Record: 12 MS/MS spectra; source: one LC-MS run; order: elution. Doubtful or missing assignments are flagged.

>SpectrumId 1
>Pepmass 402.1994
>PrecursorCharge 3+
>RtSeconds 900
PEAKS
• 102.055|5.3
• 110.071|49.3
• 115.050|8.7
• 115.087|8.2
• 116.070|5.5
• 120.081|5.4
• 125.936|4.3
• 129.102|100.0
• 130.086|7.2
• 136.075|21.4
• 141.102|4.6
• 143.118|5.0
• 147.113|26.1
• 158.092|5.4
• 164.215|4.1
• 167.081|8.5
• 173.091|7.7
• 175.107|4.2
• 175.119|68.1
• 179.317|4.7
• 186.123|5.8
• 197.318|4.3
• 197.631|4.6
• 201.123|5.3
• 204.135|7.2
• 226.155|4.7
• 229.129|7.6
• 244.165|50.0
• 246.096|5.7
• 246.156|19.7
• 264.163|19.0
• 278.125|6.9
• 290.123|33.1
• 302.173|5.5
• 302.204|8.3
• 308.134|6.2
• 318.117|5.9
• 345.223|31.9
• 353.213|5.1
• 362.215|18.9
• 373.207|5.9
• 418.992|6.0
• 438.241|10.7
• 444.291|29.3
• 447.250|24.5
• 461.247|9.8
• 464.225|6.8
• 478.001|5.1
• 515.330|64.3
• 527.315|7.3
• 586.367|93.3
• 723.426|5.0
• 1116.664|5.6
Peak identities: 586.367 [y6+]; 175.119 [y1+]; 515.330 [y5+]; 110.071 [immonium H]; 345.223 [y3+]; 444.291 [y4+]; 447.250 [y9-H3PO4++]; 246.156 [y2+]; 362.215 [y7++]; 115.050 [b2+]; 229.129 [y2-NH3+]; 186.123 [a3+]; 158.092 [y1-NH3+]; 723.426 [y7+]
What it could be:
- GGVT[Phospho]SHAAVVAR (0.75)
- GGVTS[Phospho]HAAVVAR (0.25)
Positional isomers that this scan does not fully resolve.
Taxon: Phaeodactylum tricornutum
Measured neutral mass: 1203.576 Da

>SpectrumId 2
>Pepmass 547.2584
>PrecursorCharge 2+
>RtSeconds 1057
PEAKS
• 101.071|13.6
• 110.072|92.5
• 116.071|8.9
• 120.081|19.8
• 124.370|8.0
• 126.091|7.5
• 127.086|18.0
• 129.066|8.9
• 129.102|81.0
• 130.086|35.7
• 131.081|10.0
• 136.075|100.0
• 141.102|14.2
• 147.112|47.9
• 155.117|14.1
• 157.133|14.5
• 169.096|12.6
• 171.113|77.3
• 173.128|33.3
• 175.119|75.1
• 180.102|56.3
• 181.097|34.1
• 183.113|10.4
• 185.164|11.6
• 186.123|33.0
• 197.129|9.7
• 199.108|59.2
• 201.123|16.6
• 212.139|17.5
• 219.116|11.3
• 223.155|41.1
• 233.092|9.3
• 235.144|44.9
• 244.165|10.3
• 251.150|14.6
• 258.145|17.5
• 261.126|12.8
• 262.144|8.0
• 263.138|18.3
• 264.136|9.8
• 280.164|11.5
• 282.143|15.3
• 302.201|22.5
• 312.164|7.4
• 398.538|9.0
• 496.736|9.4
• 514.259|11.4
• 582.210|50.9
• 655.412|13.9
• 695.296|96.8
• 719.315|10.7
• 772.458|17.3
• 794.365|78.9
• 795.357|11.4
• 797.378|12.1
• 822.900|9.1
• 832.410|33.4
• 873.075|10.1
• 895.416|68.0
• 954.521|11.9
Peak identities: 695.296 [y5+]; 794.365 [y6+]; 171.113 [a2+]; 175.119 [y1+]; 895.416 [y7+]; 199.108 [b2+]; 582.210 [y4+]; 181.097 [b2-H2O+]; 282.143 [b3-H2O+]; 496.736 [y8++]
What it could be:
- TPTVIC[Carbamidomethyl]C[Carbamidomethyl]SR (0.95)
Error: -3.1 ppm
Matched intensity: 34%
Taxon: Phaeodactylum tricornutum
Measured neutral mass: 1092.502 Da

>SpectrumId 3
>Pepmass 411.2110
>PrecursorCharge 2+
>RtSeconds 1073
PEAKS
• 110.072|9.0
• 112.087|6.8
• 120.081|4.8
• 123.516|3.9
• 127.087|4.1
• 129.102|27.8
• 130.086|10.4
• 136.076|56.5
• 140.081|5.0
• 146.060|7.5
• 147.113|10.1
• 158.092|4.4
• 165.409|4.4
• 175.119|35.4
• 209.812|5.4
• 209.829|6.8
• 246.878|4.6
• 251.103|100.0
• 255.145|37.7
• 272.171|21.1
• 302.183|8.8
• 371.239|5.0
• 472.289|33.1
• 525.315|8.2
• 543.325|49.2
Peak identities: 251.103 [a2+]; 136.076 [immonium Y]; 543.325 [y5+]; 255.145 [y2-NH3+]; 175.119 [y1+]; 472.289 [y4+]; 272.171 [y2+]; 525.315 [y5-H2O+]; 112.087 [immonium R-NH3]; 371.239 [y3+]; 158.092 [y1-NH3+]
What it could be:
- DYATVPR (0.95)
Error: -0.6 ppm
Matched intensity: 76%
Taxon: Phaeodactylum tricornutum
Measured neutral mass: 820.407 Da

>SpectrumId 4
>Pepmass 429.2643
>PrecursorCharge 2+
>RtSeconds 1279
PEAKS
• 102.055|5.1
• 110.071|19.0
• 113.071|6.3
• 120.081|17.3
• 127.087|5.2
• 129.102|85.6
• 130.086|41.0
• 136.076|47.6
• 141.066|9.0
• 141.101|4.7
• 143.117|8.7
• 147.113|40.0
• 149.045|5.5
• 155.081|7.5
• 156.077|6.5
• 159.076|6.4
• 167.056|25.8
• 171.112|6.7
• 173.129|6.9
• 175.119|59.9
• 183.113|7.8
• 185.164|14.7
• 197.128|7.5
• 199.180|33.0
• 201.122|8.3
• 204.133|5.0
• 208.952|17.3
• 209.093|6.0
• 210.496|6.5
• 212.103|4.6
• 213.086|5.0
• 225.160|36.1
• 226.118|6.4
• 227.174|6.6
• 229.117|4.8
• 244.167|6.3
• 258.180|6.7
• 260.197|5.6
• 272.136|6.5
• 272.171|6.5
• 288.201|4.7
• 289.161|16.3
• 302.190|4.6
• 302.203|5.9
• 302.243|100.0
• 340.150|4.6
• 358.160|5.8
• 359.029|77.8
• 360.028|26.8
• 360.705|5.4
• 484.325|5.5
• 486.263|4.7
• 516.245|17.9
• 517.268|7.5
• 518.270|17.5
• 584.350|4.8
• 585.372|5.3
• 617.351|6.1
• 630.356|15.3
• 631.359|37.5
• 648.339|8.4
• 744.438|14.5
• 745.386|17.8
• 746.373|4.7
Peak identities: 175.119 [y1+]; 631.359 [y5+]; 199.180 [a2+]; 518.270 [y4+]; 289.161 [y2+]; 744.438 [y6+]; 227.174 [b2+]; 272.136 [y2-NH3+]
What it could be:
- ILLTQNR (0.75)
- another sequence or form (0.25)
Measured neutral mass: 856.514 Da

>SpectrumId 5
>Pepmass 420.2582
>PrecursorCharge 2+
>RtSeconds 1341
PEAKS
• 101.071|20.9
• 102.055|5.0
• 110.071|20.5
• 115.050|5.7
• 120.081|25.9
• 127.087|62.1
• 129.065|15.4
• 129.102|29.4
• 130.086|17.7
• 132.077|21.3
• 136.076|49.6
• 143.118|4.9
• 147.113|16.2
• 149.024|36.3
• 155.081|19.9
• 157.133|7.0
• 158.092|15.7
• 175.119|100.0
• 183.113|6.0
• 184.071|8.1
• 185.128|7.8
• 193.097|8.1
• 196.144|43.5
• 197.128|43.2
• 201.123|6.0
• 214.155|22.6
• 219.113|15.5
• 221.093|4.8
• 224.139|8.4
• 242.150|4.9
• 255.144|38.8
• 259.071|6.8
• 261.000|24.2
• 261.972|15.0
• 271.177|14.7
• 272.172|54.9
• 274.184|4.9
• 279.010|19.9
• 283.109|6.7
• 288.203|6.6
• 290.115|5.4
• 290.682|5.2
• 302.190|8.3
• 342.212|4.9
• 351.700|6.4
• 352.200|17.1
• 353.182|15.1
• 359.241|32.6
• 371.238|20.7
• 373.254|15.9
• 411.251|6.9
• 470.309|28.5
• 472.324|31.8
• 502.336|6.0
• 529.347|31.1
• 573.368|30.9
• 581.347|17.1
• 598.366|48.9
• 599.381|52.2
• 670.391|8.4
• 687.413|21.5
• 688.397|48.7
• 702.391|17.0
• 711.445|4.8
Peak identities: 175.119 [y1+]; 197.128 [b2+]; 472.324 [y4+]; 529.347 [y5+]; 158.092 [y1-NH3+]; 271.177 [y2-NH3+]; 411.251 [precursor-H2O++]; 288.203 [y2+]
What it could be:
- VPNGAILR (0.75)
- another sequence or form (0.25)
Measured neutral mass: 838.502 Da

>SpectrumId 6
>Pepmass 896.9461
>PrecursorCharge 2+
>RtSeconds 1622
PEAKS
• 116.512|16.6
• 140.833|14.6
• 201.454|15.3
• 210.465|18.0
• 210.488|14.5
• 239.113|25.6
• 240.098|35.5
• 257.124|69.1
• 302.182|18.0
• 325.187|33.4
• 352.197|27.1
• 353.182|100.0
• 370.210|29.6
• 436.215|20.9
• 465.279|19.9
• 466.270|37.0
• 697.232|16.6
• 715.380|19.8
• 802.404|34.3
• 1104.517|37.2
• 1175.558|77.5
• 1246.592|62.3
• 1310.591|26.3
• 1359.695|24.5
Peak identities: 353.182 [b3-NH3+]; 1175.558 [y12-CH4SO+]; 257.124 [b2+]; 466.270 [b4-NH3+]; 240.098 [b2-NH3+]; 802.404 [y8-CH4SO+]; 370.210 [b3+]; 352.197 [b3-H2O+]; 1310.591 [y13+]; 239.113 [b2-H2O+]; 1359.695 [y14-CH4SO+]; 436.215 [y4+]; 465.279 [b4-H2O+]
What it could be:
- QQLLAASSQSPM[Oxidation]VSSSR (0.90)
Error: -0.5 ppm
Matched intensity: 66%
Taxon: Phaeodactylum tricornutum
Measured neutral mass: 1791.878 Da

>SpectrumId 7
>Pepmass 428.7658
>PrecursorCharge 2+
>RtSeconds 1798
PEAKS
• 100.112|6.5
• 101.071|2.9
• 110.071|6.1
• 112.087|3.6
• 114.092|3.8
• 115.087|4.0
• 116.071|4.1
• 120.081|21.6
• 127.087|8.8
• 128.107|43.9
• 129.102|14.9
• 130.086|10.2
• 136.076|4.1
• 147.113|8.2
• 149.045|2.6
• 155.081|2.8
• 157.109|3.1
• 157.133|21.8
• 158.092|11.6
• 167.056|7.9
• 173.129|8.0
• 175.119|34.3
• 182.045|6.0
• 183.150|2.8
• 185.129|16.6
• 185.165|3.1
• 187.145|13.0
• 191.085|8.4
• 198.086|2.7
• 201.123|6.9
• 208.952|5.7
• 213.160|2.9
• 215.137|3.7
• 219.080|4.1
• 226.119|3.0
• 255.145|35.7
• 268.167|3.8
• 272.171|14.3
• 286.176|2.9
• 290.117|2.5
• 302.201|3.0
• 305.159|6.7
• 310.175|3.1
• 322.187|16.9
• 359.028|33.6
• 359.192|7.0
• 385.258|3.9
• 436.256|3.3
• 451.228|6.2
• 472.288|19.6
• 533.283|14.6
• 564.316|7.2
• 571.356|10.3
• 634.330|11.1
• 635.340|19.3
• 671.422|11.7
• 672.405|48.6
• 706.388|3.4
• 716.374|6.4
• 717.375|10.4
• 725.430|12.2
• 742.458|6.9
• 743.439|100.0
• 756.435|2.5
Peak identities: 743.439 [y7+]; 255.145 [y2-NH3+]; 175.119 [y1+]; 272.171 [y2+]; 187.145 [a2+]; 725.430 [y7-H2O+]; 158.092 [y1-NH3+]; 571.356 [y5+]; 359.192 [internal TASV]; 385.258 [y3+]; 268.167 [b3-H2O+]; 215.137 [b2+]; 112.087 [immonium R-NH3]; 157.109 [y1-H2O+]; 286.176 [b3+]
What it could be:
- LTASVIPR (0.70)
- LTASLVPR (0.10)
- another sequence or form (0.20)
The fragments do not clearly separate these candidates.
Measured neutral mass: 855.517 Da

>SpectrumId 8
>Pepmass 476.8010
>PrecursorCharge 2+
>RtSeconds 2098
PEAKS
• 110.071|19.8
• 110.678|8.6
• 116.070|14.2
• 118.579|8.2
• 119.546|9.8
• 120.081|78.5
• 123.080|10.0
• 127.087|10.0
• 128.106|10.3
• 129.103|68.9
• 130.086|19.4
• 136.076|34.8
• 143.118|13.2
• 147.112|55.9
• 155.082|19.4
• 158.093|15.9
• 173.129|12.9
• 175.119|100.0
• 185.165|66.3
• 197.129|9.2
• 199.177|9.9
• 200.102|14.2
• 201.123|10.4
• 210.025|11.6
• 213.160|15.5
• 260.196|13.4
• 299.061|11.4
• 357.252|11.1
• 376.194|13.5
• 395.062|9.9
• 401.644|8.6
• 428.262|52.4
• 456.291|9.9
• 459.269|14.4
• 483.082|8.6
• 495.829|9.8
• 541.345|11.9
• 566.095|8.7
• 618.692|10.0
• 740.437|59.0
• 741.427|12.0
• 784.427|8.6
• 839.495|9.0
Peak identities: 175.119 [y1+]; 185.165 [a2+]; 740.437 [y6+]; 158.093 [y1-NH3+]; 213.160 [b2+]; 839.495 [y7+]
What it could be:
- LVLNPLQR (0.30)
- another sequence or form (0.70)
Measured neutral mass: 951.587 Da

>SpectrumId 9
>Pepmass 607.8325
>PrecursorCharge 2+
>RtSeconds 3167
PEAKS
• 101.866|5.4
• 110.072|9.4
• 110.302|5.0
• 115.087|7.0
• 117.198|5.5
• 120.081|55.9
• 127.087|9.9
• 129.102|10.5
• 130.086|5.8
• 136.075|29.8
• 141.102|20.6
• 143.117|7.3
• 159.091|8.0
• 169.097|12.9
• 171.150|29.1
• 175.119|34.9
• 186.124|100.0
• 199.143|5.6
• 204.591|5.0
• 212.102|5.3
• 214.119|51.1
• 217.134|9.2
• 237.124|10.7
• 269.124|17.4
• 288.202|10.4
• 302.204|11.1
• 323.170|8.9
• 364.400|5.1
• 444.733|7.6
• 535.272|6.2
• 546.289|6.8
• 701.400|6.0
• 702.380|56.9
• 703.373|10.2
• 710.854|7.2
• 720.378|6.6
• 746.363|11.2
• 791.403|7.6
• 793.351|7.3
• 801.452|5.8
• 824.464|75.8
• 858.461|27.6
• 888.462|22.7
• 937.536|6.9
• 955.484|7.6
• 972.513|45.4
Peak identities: 186.124 [a2+]; 824.464 [y8-CH4SO+]; 214.119 [b2+]; 175.119 [y1+]; 888.462 [y8+]; 444.733 [y8++]; 791.403 [y7+]; 720.378 [y6+]
What it could be:
- NVLPALEM[Oxidation]GVR (0.75)
- another sequence or form (0.25)
Measured neutral mass: 1213.650 Da

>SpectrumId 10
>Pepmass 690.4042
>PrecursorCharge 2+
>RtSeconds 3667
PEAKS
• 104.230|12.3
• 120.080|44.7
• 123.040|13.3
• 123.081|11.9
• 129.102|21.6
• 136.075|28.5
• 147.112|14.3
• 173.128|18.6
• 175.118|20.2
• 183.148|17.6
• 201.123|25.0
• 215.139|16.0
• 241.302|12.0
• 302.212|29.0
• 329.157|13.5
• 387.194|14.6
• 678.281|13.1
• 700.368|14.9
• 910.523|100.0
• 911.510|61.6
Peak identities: 910.523 [y9+]; 201.123 [b2+]; 175.118 [y1+]; 173.128 [a2+]; 700.368 [y7+]
What it could be:
- TVVGIPIASPNVGR (0.80)
- another sequence or form (0.20)
Measured neutral mass: 1378.794 Da

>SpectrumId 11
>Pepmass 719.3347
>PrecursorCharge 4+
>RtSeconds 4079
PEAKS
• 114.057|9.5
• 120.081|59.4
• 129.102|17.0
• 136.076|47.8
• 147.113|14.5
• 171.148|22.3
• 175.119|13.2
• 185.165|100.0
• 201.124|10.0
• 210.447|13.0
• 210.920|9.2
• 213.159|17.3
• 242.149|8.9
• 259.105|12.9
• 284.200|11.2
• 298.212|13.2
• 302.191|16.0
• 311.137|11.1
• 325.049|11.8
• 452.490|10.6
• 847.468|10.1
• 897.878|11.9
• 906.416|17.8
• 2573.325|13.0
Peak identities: no ion series assigned
What it could be: none found
Measured neutral mass: 2873.310 Da

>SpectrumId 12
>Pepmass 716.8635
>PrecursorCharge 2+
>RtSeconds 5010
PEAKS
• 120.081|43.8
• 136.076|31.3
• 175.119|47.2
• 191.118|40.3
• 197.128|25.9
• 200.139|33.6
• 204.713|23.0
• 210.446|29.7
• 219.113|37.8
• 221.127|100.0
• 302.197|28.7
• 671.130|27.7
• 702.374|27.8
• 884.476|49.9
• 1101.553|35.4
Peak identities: 884.476 [y8+]; 175.119 [y1+]; 120.081 [immonium F]; 191.118 [a2+]; 219.113 [b2+]; 1101.553 [y10+]
What it could be:
- AFLGC[Carbamidomethyl]PALADLER (0.85)
- another sequence or form (0.15)
Error: -3.9 ppm
Matched intensity: 44%
Taxon: Phaeodactylum tricornutum
Measured neutral mass: 1431.712 Da

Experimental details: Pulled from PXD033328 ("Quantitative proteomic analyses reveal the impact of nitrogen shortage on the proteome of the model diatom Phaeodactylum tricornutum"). The sample was prepared from Phaeodactylum tricornutum. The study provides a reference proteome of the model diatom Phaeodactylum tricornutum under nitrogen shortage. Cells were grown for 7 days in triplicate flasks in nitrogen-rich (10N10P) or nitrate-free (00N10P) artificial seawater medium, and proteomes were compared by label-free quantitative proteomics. Recorded for this sample: strain: Pt1 CCMP2561; material: cells; time: 7 days. Proteolytic enzyme: trypsin. Spectra were acquired by HCD fragmentation; the instrument was Q Exactive HF.